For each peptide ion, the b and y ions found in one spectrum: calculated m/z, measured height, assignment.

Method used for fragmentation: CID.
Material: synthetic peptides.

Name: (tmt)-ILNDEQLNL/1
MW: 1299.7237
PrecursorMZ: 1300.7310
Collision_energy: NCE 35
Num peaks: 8
456.338 10 b2
570.381 12 b3
685.408 88 b4
814.451 44 b5
942.509 100 b6
958.484 4 y8
1055.593 99 b7
1169.636 96 b8

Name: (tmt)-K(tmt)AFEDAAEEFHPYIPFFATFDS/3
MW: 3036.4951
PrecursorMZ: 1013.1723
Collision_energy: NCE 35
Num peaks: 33
467.792 1 b4++
469.193 1 y4
525.305 9 b5++
560.824 2 b6++
596.342 2 b7++
660.864 4 b8++
687.298 1 y6
725.385 10 b9++
798.919 8 b10++
867.449 29 b11++
915.975 2 b12++
923.920 1 y15++
931.420 19 y8
934.576 5 b4
959.438 1 y16++
994.957 2 y17++
997.507 7 b13++
1044.504 3 y9
1049.603 3 b5
1054.049 100 b14++
1102.575 1 b15++
1120.640 1 b6
1176.109 27 b16++
1249.643 20 b17++
1285.162 31 b18++
1304.620 4 y11
1320.720 1 b8
1335.686 11 b19++
1409.220 1 b20++
1441.679 1 y12
1449.763 2 b9
1596.831 3 b10
1733.890 2 b11

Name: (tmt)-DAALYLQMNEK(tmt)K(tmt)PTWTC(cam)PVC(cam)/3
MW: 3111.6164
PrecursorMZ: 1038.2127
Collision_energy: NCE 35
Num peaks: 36
345.197 13 b1
375.170 13 y3
416.234 13 b2
487.271 24 b3
535.200 13 y4
600.355 32 b4
636.248 3 y5
763.419 37 b5
822.327 5 y6
868.476 79 b11++
876.503 32 b6
923.375 8 y7
932.497 13 y11++
989.518 8 y12++
1004.561 24 b7
1020.428 13 y8
1047.105 100 b12++
1055.038 8 y13++
1095.632 5 b13++
1119.068 13 y14++
1135.602 13 b8
1146.156 21 b14++
1175.610 24 y15++
1239.195 18 b15++
1249.645 13 b9
1257.141 11 y16++
1289.719 26 b16++
1313.683 16 y17++
1349.202 8 y18++
1369.734 50 b17++
1377.686 16 y9
1378.687 29 b10
1384.721 11 y19++
1467.795 11 b19++
1734.943 5 y10
1735.945 11 b11

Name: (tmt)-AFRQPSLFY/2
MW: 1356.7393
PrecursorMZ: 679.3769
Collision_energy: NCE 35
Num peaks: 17
301.207 5 b1
329.150 10 y2
366.721 6 b4++
415.248 2 b5++
448.276 5 b2
458.764 21 b6++
515.306 34 b7++
588.840 100 b8++
604.377 10 b3
626.318 8 y5
732.435 8 b4
754.377 1 y6
910.478 4 y7
916.520 5 b6
1029.604 17 b7
1057.547 10 y8
1176.673 3 b8

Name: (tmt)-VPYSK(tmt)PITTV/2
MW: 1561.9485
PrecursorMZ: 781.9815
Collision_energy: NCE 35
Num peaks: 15
329.239 32 b1
517.326 8 b5++
530.318 4 y5
565.852 1 b6++
589.355 2 b3
617.866 10 y9++
622.394 17 b7++
672.918 14 b8++
676.387 2 b4
723.442 16 b9++
887.576 5 y6
974.608 5 y7
1033.645 6 b5
1137.672 2 y8
1234.724 100 y9

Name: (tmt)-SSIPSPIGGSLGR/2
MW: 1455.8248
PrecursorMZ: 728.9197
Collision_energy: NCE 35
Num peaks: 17
317.202 8 b1
404.234 32 b2
489.278 25 y5
517.318 35 b3
546.299 5 y6
614.371 1 b4
701.403 9 b5
756.436 8 y8
843.468 4 y9
911.540 6 b7
940.521 100 y10
968.561 2 b8
1025.583 2 b9
1053.605 7 y11
1112.615 2 b10
1140.637 9 y12
1282.720 3 b12

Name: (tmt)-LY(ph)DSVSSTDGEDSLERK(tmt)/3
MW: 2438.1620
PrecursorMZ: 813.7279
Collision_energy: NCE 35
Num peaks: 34
266.692 15 y2++
331.213 2 y3++
343.254 11 b1
376.276 24 y1
387.755 4 y4++
431.271 93 y5++
488.785 31 y6++
532.377 7 y2
586.284 7 b2
639.330 15 y9++
661.419 4 y3
689.854 11 y10++
701.311 78 b3
733.370 16 y11++
776.886 40 y12++
788.343 25 b4
826.420 9 y13++
861.536 29 y5
869.936 100 y14++
887.411 11 b5
927.450 9 y15++
974.443 5 b6
976.562 9 y6
1032.454 13 b16++
1048.965 11 y16++
1061.475 2 b7
1105.605 16 y7
1162.627 11 y8
1277.653 62 y9
1378.701 2 y10
1463.614 5 b11
1465.733 4 y11
1578.641 20 b12
1907.800 4 b15

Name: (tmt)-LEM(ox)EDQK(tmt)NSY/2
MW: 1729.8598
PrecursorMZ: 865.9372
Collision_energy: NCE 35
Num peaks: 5
472.297 100 b2
731.884 100 b8++
775.400 100 b9++
868.473 100 y5
983.500 100 y6

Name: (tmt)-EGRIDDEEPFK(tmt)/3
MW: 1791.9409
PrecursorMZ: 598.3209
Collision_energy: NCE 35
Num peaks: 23
286.671 9 b3++
310.702 7 y3++
343.213 1 b4++
359.213 5 b1
376.276 16 y1
400.727 78 b5++
416.234 2 b2
458.240 100 b6++
522.762 28 b7++
523.344 28 y2
572.335 2 b3
587.283 24 b8++
620.397 75 y3
635.809 4 b9++
709.344 4 b10++
717.875 16 y10++
749.440 13 y4
800.446 4 b5
878.482 33 y5
915.473 3 b6
993.509 16 y6
1044.516 1 b7
1173.558 4 b8

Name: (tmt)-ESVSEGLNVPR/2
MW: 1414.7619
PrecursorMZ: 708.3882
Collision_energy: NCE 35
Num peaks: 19
272.172 16 y2
359.213 33 b1
371.240 6 y3
446.245 30 b2
485.283 7 y4
545.313 31 b3
598.367 4 y5
632.345 24 b4
655.389 100 y6
761.388 64 b5
784.431 13 y7
818.409 39 b6
871.463 55 y8
931.493 24 b7
970.532 24 y9
1045.536 61 b8
1057.564 72 y10
1144.605 54 b9
1241.657 8 b10

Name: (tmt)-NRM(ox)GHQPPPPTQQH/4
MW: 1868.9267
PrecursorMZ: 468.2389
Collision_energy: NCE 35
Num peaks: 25
156.077 2 y1
324.178 36 b3++
354.177 5 y6++
356.185 100 b7+++
388.536 31 b8+++
389.528 4 y10+++
402.704 7 y7++
412.194 5 y3
421.219 19 b5++
451.230 45 y8++
453.238 8 b10+++
457.547 1 y12+++
485.248 91 b6++
513.242 3 y4
529.607 2 b12+++
533.774 7 b7++
572.293 4 b13+++
582.301 6 b8++
610.294 27 y5
612.299 1 y11++
630.827 1 b9++
707.347 16 y6
793.907 2 b12++
804.400 4 y7
901.453 1 y8

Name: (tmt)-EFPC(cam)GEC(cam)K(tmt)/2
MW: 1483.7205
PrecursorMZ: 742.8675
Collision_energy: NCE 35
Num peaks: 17
359.213 43 b1
376.276 5 y1
441.704 1 y5++
490.231 8 y6++
506.281 46 b2
536.306 22 y2
563.765 10 y7++
603.334 3 b3
665.349 8 y3
722.370 14 y4
763.365 4 b4
820.386 3 b5
882.401 8 y5
949.429 15 b6
979.454 100 y6
1109.459 4 b7
1126.522 30 y7

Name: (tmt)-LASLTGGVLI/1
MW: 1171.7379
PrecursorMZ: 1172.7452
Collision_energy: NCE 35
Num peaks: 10
343.254 2 b1
414.291 5 b2
501.323 8 b3
614.407 12 b4
715.455 16 b5
772.477 9 b6
829.498 37 b7
830.498 2 y9
928.567 100 b8
1041.651 81 b9